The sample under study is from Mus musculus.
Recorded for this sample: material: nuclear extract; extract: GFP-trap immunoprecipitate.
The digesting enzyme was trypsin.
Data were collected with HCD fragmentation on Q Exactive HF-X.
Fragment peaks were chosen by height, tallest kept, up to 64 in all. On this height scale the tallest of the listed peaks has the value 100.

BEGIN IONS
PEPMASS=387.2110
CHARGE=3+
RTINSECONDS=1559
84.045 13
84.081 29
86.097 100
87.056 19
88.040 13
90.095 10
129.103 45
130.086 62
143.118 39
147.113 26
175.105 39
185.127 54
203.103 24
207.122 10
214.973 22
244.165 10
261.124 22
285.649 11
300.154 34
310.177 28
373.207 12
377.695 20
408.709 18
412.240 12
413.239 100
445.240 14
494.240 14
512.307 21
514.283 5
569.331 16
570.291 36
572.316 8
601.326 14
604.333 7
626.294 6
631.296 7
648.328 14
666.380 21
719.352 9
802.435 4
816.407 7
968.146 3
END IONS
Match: NQK(+8)DPGVLDR(+10), probability 99%
Mods: a heavy SILAC label on K3 and a heavy SILAC label on R10
Formula: C35[13C]12H80N10[15N]6O17
Calculated monoisotopic mass: 1158.6112 Da
Cleavages seen: 6 of 9
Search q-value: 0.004
Observed mass: 1158.611 Da
What each peak is: immonium Q-NH3 84.045 | immonium L/I 86.097 | a1 87.056 | immonium D 88.040 | y1 185.127 | y3++ 207.122 | y2 300.154 | y3 413.239 | b4 494.240 | y4 512.307 | y9-H2O++ 514.283 | y5 569.331 | b6-NH3 631.296 | y6 666.380